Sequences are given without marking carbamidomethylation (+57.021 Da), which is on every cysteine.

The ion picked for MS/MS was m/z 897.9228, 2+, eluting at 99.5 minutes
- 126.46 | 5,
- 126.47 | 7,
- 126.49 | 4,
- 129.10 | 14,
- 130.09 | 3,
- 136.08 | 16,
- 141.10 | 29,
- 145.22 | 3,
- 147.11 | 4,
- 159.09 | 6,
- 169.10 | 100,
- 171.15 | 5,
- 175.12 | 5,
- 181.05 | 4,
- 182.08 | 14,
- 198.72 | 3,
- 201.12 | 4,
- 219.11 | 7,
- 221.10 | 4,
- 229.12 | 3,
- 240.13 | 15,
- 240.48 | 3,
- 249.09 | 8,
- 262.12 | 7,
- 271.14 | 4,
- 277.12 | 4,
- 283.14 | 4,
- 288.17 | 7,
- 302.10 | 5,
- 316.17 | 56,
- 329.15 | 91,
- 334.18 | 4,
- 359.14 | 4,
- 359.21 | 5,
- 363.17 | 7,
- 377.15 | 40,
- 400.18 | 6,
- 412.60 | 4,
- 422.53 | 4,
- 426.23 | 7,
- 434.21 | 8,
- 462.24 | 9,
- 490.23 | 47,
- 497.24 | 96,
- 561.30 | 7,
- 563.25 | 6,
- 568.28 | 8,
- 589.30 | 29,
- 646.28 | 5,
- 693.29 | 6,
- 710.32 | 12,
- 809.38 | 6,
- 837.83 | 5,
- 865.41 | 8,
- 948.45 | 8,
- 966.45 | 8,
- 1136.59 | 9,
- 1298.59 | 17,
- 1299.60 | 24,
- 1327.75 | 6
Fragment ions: 182.08 (y1 +Y) | 329.15 (y2 +F) | 400.18 (y3 +A) | 497.24 (y4 +P) | 568.28 (y5 +A) | 249.09 (b2 +M(+15.99)T) | 377.15 (b3 +Q) | 490.23 (b4 +I) | 589.30 (b5 +V) | 865.41 (b7 +FE) | 966.45 (b8 +T) | 1298.59 (b11 +FNA) | 359.14 (b3-H2O) | 426.23 (b4-CH4SO) | 948.45 (b8-H2O) | 221.10 (a2) | 462.24 (a4) | 141.10 (internal-AP-CO) | 169.10 (internal-AP) | 219.11 (internal-AF) | 240.13 (internal-APA) | 262.12 (internal-FN) | 277.12 (internal-FE) | 316.17 (internal-PAF) | 363.17 (internal-TFN) | 136.08 (imm(Y)) | 1299.60 (b11 isotope)
Best hit: M(+15.99)TQIVFETFNAPAFY 99%
Calculated mass: 1793.8335 Da; Intensity explained: 78%; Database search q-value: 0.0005; Cleavage: one end was not made by the enzyme

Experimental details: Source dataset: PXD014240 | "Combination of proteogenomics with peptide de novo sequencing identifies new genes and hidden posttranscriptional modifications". The sample under study is from Sordaria macrospora. Experimental condition: strain: R19027 (wild type); genotype: wild type; genome: PRJNA391581; material: mycelium; time: 7 days; medium: BMM liquid medium; method: trypsin digestion, pH 8. The enzyme used for digestion was trypsin.